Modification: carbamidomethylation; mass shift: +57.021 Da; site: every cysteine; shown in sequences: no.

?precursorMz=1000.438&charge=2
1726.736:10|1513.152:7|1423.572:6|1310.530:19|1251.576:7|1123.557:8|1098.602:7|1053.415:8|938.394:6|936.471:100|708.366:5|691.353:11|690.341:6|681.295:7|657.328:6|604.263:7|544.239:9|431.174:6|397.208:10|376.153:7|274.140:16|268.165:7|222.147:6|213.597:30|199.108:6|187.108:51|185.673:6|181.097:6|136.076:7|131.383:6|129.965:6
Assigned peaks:
- y2 +PA, 187.108
- y3 +S, 274.140
- y7, 690.341
- b6, 681.295
- b8 +EQ, 938.394
- b9 +D, 1053.415
- b11 +QE, 1310.530
- b15, 1726.736
Top hit: NHNSIDEQDQEPTAFSPA
Estimated probability: 0.90
Modifications: none
Elemental formula: C83H122N24O34
Calculated mass: 1998.8555 Da
Matched intensity: 31%
Cleavages seen: 6 of 17
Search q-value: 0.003
Source protein: Lysosomal alpha-glucosidase isoform X1 (gaa2, A0A8M3AXU8)
Residues: 705-722
Taxon: Danio rerio
Observed mass: 1998.861 Da

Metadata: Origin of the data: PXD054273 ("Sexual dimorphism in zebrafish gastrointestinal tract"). Organism of origin: Danio rerio. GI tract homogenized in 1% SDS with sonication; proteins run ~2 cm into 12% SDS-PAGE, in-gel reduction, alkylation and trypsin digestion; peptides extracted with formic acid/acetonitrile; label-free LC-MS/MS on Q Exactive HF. Sample conditions: material: gastrointestinal tract. Digestion of the proteins employed trypsin. Acquisition details: instrument Q Exactive HF, fragmentation HCD.